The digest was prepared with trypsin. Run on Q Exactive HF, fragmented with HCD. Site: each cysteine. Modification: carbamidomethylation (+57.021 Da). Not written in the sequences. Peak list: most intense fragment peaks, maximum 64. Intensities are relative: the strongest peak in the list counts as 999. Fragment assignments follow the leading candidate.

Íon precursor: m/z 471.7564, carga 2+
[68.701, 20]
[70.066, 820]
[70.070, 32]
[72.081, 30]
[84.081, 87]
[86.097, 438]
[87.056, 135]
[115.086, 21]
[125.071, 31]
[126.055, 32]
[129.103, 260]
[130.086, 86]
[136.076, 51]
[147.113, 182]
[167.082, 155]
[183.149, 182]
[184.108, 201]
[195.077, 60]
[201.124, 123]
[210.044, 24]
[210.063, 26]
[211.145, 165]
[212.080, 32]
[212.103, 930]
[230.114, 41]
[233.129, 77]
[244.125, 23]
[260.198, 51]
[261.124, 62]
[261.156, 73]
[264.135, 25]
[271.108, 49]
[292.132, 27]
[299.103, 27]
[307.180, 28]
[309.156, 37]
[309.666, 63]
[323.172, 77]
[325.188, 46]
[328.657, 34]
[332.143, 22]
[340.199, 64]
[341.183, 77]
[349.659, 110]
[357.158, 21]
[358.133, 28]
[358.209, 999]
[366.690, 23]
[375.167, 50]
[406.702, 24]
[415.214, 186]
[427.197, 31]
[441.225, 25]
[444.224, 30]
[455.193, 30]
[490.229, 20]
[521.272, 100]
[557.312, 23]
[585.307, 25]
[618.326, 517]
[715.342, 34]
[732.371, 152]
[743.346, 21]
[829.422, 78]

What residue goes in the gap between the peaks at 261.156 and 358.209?
A residue mass of 97.053, that of proline (P), matches the observed gap of 97.053.

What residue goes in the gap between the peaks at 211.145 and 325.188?
The spacing of 114.043 matches asparagine (N), whose residue mass is 114.043.

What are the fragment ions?
147.113: y1; 261.156: y2; 358.209: y3; 521.272: y4; 618.326: y5; 309.666: y5++; 732.371: y6; 366.690: y6++; 829.422: y7; 415.214: y7++; 211.145: b2; 325.188: b3; 585.307: b5; 129.103: y1-H2O; 130.086: y1-NH3; 340.199: y3-H2O; 341.183: y3-NH3; 715.342: y6-NH3; 406.702: y7-NH3++; 307.180: b3-H2O; 183.149: a2; 557.312: a5; 184.108: int PN-CO; 212.103: int PN; 233.129: int PY-CO; 261.124: int PY; 309.156: int PNP; 375.167: int NPY; 70.066: imm(P); 84.081: imm(K-NH3); 86.097: imm(L/I); 87.056: imm(N); 136.076: imm(Y)

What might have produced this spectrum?
LPNPYPNK, probability 0.99

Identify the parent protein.
Cytochrome c domain-containing protein (cyc-1, Q18853, Caenorhabditis elegans), residues 127 to 134.

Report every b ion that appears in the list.
b2, b3 and b5.

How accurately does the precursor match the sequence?
The calculated m/z is 471.7558, so the error is +1.3 ppm.

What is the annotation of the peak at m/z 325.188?
At m/z 325.188 the ion is b3, which denotes the first 3 residues (LPN), charge 1+.